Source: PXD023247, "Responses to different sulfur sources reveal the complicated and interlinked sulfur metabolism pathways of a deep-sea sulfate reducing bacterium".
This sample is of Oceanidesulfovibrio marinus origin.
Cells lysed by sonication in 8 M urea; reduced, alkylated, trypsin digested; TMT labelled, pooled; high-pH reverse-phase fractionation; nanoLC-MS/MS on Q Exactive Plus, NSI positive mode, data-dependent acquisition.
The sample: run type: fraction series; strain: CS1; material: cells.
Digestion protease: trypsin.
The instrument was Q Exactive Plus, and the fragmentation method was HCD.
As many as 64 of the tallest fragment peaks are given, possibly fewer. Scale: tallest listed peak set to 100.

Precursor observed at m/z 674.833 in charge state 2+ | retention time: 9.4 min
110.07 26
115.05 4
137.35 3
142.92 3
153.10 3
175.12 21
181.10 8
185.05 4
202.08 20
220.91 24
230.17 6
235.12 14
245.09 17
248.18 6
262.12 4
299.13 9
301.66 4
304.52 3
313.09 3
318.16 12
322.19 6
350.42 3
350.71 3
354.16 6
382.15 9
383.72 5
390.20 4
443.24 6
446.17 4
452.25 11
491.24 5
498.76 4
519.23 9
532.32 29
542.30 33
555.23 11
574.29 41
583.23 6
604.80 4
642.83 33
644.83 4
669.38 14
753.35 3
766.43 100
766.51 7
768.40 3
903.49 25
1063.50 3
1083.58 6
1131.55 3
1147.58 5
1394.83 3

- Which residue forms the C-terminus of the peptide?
  That is arginine (R).

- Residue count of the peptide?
  11 residues.

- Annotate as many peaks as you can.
  110.07 [imm H] | 175.12 [y1] | 185.05 [b2-NH3] | 202.08 [b2] | 235.12 [int. HP] | 245.09 [int. PM[Oxidation]] | 299.13 [b3] | 322.19 [y2] | 382.15 [int. PM[Oxidation]H] | 383.72 [y6²⁺] | 446.17 [b4] | 452.25 [y7²⁺] | 519.23 [b5-CH4SO] | 532.32 [y4] | 542.30 [y9-CH4SO²⁺] | 555.23 [a5] | 574.29 [y9²⁺] | 583.23 [b5] | 642.83 [prec-CH4SO²⁺] | 669.38 [y5] | 766.43 [y6] | 903.49 [y7] | 1083.58 [y9-CH4SO] | 1147.58 [y9]

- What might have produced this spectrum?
  SNPM[Oxidation]HPHPLFR (high, 99%)

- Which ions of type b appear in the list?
  b2, b3, b4 and b5.